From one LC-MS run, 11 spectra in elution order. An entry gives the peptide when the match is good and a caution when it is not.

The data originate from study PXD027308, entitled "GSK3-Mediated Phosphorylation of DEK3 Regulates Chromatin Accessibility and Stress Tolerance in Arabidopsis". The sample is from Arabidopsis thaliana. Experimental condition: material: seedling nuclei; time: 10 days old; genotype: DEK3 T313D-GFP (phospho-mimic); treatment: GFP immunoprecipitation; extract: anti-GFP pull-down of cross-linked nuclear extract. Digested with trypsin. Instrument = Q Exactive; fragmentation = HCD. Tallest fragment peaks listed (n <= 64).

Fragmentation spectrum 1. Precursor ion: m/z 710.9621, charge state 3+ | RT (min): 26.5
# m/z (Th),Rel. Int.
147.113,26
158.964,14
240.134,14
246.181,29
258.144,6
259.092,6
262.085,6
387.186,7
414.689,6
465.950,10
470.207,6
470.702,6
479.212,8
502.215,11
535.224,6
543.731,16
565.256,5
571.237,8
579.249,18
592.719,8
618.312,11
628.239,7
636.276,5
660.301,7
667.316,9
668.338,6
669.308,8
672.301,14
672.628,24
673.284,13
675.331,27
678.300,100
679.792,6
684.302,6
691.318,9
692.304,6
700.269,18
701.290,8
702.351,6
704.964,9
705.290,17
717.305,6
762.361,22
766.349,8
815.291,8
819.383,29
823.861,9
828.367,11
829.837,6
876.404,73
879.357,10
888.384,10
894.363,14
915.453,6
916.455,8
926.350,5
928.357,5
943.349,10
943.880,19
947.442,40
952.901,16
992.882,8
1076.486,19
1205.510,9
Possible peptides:
1) KEEDS[Phospho]EKEEAGGSGGGEEVK, 99%
Peak annotations:
prec-98^3+ 678.300
y10 876.404
y11 947.442
y2 246.181
y9 819.383
y7 675.331
y1 147.113
y8 762.361
y12 1076.486
b6-98 700.269
b10-98^2+ 579.249
prec-17^3+ 705.290
b9-98^2+ 543.731
y19-98^2+ 952.901
b18-98^2+ 894.363
b2-18 240.134
y6 618.312
b4 502.215
b7-98 828.367
b18^2+ 943.349
y18-98^2+ 888.384
prec-18^3+ 704.964
y17-98^2+ 823.861
y14^2+ 667.316
b19^2+ 992.882
y16-98^2+ 766.349
b8-98^2+ 479.212
b5-98 571.237
b9^2+ 592.719
b10^2+ 628.239
b3 387.186
b17-98^2+ 829.837
b2 258.144
b13-98^2+ 679.792
b7-98^2+ 414.689
int. EE 259.092
b7 926.350
y18-18^2+ 928.357
b12-98^2+ 636.276

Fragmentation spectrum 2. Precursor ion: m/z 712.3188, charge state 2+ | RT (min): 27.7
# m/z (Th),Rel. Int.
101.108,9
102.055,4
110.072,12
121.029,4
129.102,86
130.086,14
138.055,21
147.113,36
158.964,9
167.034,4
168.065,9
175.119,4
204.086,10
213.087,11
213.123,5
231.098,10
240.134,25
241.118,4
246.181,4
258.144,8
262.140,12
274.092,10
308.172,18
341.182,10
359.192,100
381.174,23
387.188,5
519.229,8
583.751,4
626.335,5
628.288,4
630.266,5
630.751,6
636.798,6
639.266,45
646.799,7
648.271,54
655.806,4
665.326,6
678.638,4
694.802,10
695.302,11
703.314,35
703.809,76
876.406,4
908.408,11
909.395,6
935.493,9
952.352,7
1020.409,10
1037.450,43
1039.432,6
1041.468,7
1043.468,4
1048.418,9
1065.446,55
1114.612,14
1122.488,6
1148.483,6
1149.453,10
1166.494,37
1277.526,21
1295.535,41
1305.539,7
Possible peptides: unknown

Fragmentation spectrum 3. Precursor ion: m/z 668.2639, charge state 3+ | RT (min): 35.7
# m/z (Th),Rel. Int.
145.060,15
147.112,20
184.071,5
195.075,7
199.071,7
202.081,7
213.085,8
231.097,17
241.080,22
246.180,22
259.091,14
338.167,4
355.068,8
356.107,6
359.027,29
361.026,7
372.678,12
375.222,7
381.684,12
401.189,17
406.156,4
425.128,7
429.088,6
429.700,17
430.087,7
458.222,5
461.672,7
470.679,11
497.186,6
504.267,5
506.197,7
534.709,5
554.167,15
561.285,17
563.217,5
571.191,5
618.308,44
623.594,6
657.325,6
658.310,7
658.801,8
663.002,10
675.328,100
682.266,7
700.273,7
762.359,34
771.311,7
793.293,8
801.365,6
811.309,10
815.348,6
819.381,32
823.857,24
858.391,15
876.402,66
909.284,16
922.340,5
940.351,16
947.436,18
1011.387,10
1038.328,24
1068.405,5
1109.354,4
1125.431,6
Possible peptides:
1) EEDS[Phospho]EKEEAGGSGGGEEVK, 75%
2) other, 25%
Peak annotations:
y7 675.328
y10 876.402
y6 618.308
y8 762.359
y9 819.381
y17-98^2+ 823.857
b8-18 1038.328
b2-18 241.080
y2 246.180
y1 147.112
y11 947.436
y5 561.285
y9-18^2+ 401.189
a2 231.097
y10-18^2+ 429.700
b7-18 909.284
y10-18 858.391
int. GS 145.060
b2 259.091
y8^2+ 381.684
y8-18^2+ 372.678
y14-17^2+ 658.801
int. GGS 202.081
y3 375.222
b6-98 700.273
b3-18 356.107
y7-18 657.325
y9-18 801.365
int. KEEA 458.222
int. GGS-18 184.071
y4 504.267
b9-18 1109.354
y7^2+ 338.167

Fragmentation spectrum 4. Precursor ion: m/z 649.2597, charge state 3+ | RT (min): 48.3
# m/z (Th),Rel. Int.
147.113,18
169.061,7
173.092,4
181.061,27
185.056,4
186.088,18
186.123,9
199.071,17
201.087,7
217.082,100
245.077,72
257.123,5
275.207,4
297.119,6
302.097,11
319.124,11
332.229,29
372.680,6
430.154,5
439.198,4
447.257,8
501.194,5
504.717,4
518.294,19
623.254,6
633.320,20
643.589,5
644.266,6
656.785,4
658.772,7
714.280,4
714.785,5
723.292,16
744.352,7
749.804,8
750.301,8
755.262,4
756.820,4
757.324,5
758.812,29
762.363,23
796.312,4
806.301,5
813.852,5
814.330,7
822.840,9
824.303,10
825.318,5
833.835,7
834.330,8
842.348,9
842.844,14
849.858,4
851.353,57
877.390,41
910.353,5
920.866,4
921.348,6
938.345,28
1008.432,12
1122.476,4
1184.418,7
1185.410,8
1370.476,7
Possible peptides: no confident match

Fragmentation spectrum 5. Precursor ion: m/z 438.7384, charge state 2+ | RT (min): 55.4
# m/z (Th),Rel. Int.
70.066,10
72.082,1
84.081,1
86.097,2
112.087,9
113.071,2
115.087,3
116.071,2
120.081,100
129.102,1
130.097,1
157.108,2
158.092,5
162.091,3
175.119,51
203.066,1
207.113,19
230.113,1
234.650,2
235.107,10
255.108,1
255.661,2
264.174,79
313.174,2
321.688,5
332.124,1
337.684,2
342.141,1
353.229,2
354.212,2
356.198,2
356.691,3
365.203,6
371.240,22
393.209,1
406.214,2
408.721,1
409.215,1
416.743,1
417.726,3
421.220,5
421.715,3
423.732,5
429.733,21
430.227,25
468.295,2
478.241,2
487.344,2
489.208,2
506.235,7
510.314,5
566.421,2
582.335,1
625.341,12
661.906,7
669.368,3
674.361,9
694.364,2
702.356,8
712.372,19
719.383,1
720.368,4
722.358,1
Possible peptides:
1) FSDRPVR, 99%
Peak annotations:
F immonium 120.081
y4^2+ 264.174
y1 175.119
prec-17^2+ 430.227
y3 371.240
prec-18^2+ 429.733
y6-17 712.372
a2 207.113
y5-17 625.341
P immonium 70.066
b2 235.107
a6 674.361
R-17 immonium 112.087
b6 702.356
b4 506.235
y6^2+ 365.203
y4-17 510.314
y5^2+ 321.688
y1-17 158.092
y6-17^2+ 356.691
y3-18 353.229
y1-18 157.108
y4-17^2+ 255.661
y5-17^2+ 313.174
y3-17 354.212
b4-17 489.208
y6-18^2+ 356.198
a4 478.241
b3-18 332.124
V immonium 72.082
int. SD 203.066

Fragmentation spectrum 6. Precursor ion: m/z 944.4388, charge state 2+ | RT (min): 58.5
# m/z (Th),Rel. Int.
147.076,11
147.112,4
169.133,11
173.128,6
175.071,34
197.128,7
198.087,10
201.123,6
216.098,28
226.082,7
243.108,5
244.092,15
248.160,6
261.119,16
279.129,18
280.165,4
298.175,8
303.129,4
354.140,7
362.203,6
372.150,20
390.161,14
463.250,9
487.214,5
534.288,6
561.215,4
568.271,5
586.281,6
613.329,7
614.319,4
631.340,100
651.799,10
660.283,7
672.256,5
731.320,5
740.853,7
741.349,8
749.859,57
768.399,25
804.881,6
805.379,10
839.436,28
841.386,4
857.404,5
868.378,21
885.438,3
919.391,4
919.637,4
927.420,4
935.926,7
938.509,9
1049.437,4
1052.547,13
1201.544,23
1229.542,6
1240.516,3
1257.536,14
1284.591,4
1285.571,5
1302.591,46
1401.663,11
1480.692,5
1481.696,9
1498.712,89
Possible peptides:
1) SSSQPVTC[+45.9877]NVAHPATNTK, 90%
Peak annotations:
y6 631.340
y14 1498.712
y14^2+ 749.859
y12 1302.591
b2 175.071
y8 839.436
int. SQ 216.098
y7 768.399
y11 1201.544
b4-18 372.150
b3-18 244.092
b4 390.161
b12 1257.536
y10 1052.547
y13 1401.663
int. PV-28 169.133
a2 147.076
int. SQ-18 198.087
y15-17^2+ 805.379
y12^2+ 651.799
y9 938.509
y14-17 1481.696
y4 463.250
y14-17^2+ 741.349
int. PVT 298.175
int. PVTC[+45.9877]NV 660.283
int. PV 197.128
y6-18 613.329
y14-18^2+ 740.853
prec-17^2+ 935.926
b6 586.281
y3 362.203
int. VT-28 173.128
y2 248.160
a12 1229.542
y15-18^2+ 804.881
y5 534.288
int. VT 201.123
y12-17 1285.571
y14-18 1480.692
b6-18 568.271
y16^2+ 857.404
b5 487.214
int. PVTC[+45.9877]N 561.215
y1 147.112
int. PVT-18 280.165
int. SSQ 303.129
y6-17 614.319
b10 1049.437
y12-18 1284.591
b12-17 1240.516

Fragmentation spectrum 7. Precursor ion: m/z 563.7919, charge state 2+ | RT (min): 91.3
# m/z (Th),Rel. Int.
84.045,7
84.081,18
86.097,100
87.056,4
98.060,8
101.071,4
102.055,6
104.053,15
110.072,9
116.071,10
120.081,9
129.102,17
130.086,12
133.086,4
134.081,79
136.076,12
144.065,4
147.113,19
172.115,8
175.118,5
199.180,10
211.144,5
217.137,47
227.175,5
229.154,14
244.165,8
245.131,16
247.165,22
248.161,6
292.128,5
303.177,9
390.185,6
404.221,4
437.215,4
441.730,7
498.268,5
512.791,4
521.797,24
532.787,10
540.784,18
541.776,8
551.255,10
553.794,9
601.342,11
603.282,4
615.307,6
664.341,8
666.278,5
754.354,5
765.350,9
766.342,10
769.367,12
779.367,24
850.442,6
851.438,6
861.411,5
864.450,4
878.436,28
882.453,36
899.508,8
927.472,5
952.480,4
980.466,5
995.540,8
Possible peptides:
1) MIIQEELTK plus a sodium ion in place of a proton (+21.982 Da), site not determined, 90%
Peak annotations:
L/I immonium 86.097
a2 217.137
y7 882.453
y1 147.113
K-17 immonium 84.081
y1-18 129.102
b2 245.131
M immonium 104.053
y6 769.367
y1-17 130.086
b6 766.342
y8 995.540
E-18 immonium 84.045
y7^2+ 441.730
y2 248.161
E immonium 102.055
b5 615.307
b7-18 861.411
b8 980.466
y8^2+ 498.268
y7-18 864.450
Q immonium 101.071
a8 952.480

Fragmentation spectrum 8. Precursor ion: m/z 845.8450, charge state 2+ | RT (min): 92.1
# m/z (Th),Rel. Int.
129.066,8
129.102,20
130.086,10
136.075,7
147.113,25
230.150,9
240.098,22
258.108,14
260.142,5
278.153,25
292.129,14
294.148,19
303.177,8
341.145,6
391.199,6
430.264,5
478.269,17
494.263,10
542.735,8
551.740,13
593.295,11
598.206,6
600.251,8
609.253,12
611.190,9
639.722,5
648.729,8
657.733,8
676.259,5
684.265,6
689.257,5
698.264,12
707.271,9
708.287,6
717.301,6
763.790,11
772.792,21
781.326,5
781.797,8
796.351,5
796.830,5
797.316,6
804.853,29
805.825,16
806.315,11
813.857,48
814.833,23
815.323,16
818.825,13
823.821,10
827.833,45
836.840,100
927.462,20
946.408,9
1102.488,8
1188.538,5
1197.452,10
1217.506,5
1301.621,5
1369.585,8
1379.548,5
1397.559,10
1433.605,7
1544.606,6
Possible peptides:
1) EQTDDGVSVEDTVMK, carrying a potassium ion in place of a proton (+37.956 Da) at an undetermined site, 90%
Peak annotations:
prec-18^2+ 836.840
y2 278.153
y1 147.113
b2-18 240.098
y1-18 129.102
y4 478.269
b2 258.108
y10^2+ 551.740
y11^2+ 609.253
y5 593.295
y1-17 130.086
y8 946.408
y11-18^2+ 600.251
y10-18^2+ 542.735
y10 1102.488
y13 1433.605
b3-18 341.145
b14 1544.606
y13^2+ 717.301
y13-18^2+ 708.287
y11 1217.506
y14^2+ 781.326
y2-18 260.142

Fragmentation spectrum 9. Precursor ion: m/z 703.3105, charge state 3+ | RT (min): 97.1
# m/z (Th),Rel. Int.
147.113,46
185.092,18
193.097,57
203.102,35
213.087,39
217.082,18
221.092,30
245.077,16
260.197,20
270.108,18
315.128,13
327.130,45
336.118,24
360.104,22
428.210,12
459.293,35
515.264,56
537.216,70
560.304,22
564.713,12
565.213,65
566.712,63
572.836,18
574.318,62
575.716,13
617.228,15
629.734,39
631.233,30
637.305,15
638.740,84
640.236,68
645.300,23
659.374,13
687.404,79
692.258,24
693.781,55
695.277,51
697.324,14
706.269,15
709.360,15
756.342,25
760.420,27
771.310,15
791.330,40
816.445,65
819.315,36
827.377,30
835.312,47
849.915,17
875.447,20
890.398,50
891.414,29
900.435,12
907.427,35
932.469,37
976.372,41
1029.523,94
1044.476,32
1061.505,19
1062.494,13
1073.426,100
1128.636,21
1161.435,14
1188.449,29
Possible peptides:
1) KDEDM[Oxidation]AEPDNMEIDAQIK, 99%
Peak annotations:
y6 687.404
y7 816.445
y5 574.318
b7 835.312
y1 147.113
y4 459.293
y2 260.197
y11^2+ 637.305
b6 706.269
b5-18 617.228
b7-64 771.310
b10 1161.435

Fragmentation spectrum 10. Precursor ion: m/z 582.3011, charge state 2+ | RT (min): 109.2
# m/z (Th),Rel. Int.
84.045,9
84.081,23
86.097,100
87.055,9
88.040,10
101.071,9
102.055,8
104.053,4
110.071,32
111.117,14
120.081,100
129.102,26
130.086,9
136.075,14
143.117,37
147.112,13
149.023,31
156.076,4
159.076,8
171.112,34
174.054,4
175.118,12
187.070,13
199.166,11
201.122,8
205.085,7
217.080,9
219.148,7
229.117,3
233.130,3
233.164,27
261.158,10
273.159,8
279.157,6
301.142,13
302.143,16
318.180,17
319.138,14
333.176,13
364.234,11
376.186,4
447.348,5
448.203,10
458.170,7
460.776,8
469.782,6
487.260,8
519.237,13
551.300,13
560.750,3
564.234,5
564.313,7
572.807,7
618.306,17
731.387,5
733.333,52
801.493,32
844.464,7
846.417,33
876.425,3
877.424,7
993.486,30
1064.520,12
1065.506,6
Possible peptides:
1) VAFLDVADGEK, 99%
Peak annotations:
L/I immonium 86.097
F immonium 120.081
y7 733.333
a2 143.117
b2 171.112
y8 846.417
y9 993.486
int. FL-28 233.164
y1-18 129.102
K-17 immonium 84.081
y6 618.306
b3 318.180
y6-17^2+ 301.142
y1 147.112
int. AD 187.070
y3 333.176
y5 519.237
y10 1064.520
int. FL 261.158
D immonium 88.040
y4 448.203
y1-17 130.086
E-18 immonium 84.045
E immonium 102.055
int. AD-28 159.076
int. LD-28 201.122
int. FLD 376.186
int. LD 229.117

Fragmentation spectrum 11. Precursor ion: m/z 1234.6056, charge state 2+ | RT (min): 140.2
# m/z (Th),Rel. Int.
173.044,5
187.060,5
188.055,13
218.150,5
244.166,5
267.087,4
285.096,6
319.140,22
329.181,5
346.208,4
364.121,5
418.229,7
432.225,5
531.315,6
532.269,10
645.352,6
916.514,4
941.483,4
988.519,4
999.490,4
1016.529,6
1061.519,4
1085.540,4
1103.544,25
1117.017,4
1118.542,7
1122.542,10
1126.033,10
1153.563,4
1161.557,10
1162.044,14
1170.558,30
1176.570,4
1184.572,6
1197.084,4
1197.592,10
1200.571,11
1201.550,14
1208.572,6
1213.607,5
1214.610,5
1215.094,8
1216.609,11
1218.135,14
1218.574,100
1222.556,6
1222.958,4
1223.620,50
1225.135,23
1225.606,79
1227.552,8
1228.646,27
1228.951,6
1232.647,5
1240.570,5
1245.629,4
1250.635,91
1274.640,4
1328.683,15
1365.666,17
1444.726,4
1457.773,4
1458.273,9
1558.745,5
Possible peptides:
1) NGFIQSLKDDPSQSANVLGEAQK and a sodium ion in place of a proton (+21.982 Da), position not fixed by the fragments, 40%
2) other, 60%
Peak annotations:
prec-18^2+ 1225.606
b3 319.140
y13 1328.683
b22^2+ 1161.557
y5 532.269
y10 1016.529
y6 645.352
b4 432.225
y12-17 1214.610
y3-17 329.181
y12-18 1213.607
y3 346.208